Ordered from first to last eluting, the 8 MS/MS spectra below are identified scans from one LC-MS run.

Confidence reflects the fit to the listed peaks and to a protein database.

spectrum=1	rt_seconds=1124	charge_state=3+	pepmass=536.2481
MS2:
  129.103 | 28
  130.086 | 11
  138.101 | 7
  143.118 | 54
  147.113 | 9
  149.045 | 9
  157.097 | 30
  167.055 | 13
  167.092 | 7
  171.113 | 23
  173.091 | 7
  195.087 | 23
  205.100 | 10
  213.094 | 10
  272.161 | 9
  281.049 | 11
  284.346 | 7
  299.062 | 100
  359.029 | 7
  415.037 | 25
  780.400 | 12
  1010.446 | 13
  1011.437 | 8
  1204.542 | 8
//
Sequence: VATMGHDDFRSNEK
ID confidence: 90%
Elemental formula: C66H103N21O24S
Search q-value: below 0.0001
Labelled peaks: a2 at 143.118, y1-H2O at 129.103, b2 at 171.113, y8 at 1010.446, y6 at 780.400, y1-NH3 at 130.086, b3 at 272.161, y1 at 147.113, y10 at 1204.542

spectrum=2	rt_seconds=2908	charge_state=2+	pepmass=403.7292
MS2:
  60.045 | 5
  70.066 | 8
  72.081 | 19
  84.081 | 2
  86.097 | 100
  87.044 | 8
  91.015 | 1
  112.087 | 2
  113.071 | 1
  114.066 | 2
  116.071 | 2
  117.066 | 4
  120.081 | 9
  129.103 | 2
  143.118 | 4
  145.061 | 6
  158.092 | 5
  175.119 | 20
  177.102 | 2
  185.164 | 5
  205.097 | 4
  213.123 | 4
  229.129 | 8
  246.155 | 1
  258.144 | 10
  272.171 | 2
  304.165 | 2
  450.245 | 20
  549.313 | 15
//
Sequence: SGLVGFAR
ID confidence: 99%
Elemental formula: C36H59N11O10
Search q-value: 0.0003
Labelled peaks: Imm-L/I at 86.097, y1 at 175.119, y4 at 450.245, Imm-V at 72.081, y5 at 549.313, b3 at 258.144, Imm-F at 120.081, y2-NH3 at 229.129, b2 at 145.061, y1-NH3 at 158.092, a1 at 60.045, int(GF) at 205.097, a2 at 117.066, Imm-R-NH3 at 112.087, int(VGF) at 304.165, int(GF-CO) at 177.102, y2 at 246.155

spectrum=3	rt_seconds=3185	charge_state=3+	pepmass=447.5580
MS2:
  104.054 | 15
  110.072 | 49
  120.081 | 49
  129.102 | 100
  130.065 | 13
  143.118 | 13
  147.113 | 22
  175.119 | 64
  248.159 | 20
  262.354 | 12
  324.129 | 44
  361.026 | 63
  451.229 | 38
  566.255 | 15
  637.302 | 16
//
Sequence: EGHPAVLADFER
ID confidence: 90%
Elemental formula: C59H89N17O19
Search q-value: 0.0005
Labelled peaks: y1 at 175.119, Imm-H at 110.072, Imm-F at 120.081, b3 at 324.129, y3 at 451.229, y4 at 566.255

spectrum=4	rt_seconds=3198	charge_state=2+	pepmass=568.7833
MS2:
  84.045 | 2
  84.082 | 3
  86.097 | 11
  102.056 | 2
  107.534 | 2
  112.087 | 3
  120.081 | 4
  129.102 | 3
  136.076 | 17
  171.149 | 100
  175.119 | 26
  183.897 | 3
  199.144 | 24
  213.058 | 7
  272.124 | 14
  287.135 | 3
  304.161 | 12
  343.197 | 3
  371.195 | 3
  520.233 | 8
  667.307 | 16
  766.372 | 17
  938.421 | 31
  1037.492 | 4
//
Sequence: VVGDVFSEER
ID confidence: 99%
Elemental formula: C49H77N13O18
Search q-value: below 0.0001
Labelled peaks: a2 at 171.149, y8 at 938.421, y1 at 175.119, b2 at 199.144, y6 at 766.372, y5 at 667.307, int(VGD) at 272.124, y2 at 304.161, y4 at 520.233, Imm-F at 120.081, y9 at 1037.492, y2-NH3 at 287.135, a4 at 343.197, b4 at 371.195, Imm-R-NH3 at 112.087, Imm-E at 102.056, Imm-E-H2O at 84.045

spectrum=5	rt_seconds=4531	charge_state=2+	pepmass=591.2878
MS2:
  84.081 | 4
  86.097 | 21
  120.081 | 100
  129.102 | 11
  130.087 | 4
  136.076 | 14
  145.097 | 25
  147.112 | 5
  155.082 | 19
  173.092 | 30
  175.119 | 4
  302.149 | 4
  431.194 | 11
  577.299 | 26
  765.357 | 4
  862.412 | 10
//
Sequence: TAFPGMPGFEK
ID confidence: 99%
Elemental formula: C55H80N12O15S
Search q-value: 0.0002
Labelled peaks: Imm-F at 120.081, b2 at 173.092, y5 at 577.299, a2 at 145.097, b2-H2O at 155.082, int(PGFE) at 431.194, y1-H2O at 129.102, y8 at 862.412, y1 at 147.112, b3-H2O at 302.149, y7 at 765.357, y1-NH3 at 130.087, Imm-K-NH3 at 84.081

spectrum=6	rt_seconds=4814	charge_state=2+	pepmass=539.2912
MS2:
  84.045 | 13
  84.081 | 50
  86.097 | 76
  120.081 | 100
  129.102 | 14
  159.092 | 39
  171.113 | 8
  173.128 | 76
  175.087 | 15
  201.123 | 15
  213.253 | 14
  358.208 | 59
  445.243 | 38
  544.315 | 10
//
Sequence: SLFWVSPGGK
ID confidence: 90%
Elemental formula: C52H76N12O13
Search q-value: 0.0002
Labelled peaks: Imm-F at 120.081, Imm-L/I at 86.097, a2 at 173.128, y4 at 358.208, Imm-K-NH3 at 84.081, Imm-W at 159.092, y5 at 445.243, b2 at 201.123, y1-H2O at 129.102, y6 at 544.315

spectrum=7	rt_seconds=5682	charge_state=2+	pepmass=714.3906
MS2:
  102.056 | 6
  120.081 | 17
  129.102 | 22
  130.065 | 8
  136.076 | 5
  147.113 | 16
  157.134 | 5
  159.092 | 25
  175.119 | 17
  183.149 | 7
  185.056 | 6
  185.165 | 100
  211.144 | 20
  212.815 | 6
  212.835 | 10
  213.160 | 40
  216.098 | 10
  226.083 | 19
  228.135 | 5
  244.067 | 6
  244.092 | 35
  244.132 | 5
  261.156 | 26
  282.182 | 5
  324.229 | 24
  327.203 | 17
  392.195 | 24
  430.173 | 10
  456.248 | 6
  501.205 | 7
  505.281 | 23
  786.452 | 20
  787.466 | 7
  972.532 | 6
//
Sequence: VINEWAPLLMNK
ID confidence: 99%
Elemental formula: C66H106N16O17S
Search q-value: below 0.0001
Labelled peaks: a2 at 185.165, b2 at 213.160, int(NE) at 244.092, y2 at 261.156, Imm-W at 159.092, int(PLL) at 324.229, y3 at 392.195, y4 at 505.281, y1-H2O at 129.102, int(PL) at 211.144, y7 at 786.452, int(NE-H2O) at 226.083, b3 at 327.203, y1 at 147.113, int(NEW) at 430.173, int(NE-CO) at 216.098, int(PL-CO) at 183.149, Imm-E at 102.056, b4 at 456.248, y8 at 972.532, int(IN) at 228.135, y2-NH3 at 244.132, int(APL) at 282.182

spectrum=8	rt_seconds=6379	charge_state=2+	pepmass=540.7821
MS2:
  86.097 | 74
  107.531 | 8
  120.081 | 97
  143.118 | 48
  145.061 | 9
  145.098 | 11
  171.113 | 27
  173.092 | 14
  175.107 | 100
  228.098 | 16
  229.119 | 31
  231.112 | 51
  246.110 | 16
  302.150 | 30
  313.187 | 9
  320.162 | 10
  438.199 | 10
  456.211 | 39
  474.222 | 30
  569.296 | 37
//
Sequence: SGTIDIFTAVG
ID confidence: 90%
Elemental formula: C48H77N11O17
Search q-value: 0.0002
Labelled peaks: y2 at 175.107, Imm-F at 120.081, Imm-L/I at 86.097, int(AV-CO) at 143.118, b5-H2O at 456.211, b6-H2O at 569.296, int(ID) at 229.119, int(FTA-H2O) at 302.150, b5 at 474.222, int(AV) at 171.113, b3 at 246.110, b3-H2O at 228.098, int(TA) at 173.092, int(TA-CO) at 145.098, int(FTA) at 320.162, b2 at 145.061

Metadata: The sample was obtained from Microbacterium sp. LEw-1055. The peptides result from digestion with trypsin. Mass spectrometer: Q Exactive HF.